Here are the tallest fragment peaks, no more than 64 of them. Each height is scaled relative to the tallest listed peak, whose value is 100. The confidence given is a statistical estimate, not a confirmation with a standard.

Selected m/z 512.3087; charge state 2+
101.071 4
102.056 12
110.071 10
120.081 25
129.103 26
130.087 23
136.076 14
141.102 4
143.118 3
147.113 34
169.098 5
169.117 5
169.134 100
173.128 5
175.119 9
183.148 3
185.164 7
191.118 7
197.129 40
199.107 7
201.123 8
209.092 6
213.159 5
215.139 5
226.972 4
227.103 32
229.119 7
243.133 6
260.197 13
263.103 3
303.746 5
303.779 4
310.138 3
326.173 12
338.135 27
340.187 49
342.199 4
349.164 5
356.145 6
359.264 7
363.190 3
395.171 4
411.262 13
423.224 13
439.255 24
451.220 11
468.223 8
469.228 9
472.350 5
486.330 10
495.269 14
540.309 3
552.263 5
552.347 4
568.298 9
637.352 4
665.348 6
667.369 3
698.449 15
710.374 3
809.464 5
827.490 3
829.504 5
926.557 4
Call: PVEPELVIK [confident, 99%]
Mods: none
Molecular formula: C48H82N10O14
Calculated monoisotopic mass: 1022.6012 Da
Cleavages seen: 8 of 8
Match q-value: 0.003
Specificity: one end was not made by the enzyme
Fragment matches: 169.134 is a2; 340.187 is internal PEL; 197.129 is b2; 147.113 is y1; 338.135 is internal EPE-H2O; 129.103 is y1-H2O; 439.255 is internal PELV; 130.087 is y1-NH3; 698.449 is y6; 423.224 is b4; 260.197 is y2; 326.173 is b3; 102.056 is E immonium; 469.228 is internal EPEL; 359.264 is y3; 665.348 is b6; 356.145 is internal EPE; 552.263 is b5; 472.350 is y4; 637.352 is a6; 926.557 is y8; 827.490 is y7

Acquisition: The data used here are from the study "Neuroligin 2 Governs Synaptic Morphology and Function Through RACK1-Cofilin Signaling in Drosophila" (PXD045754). The biological source of the sample is Drosophila melanogaster. Recorded for this sample: extract: affinity pull-down. Enzyme used for proteolysis: trypsin. Instrument = Q Exactive; fragmentation = HCD.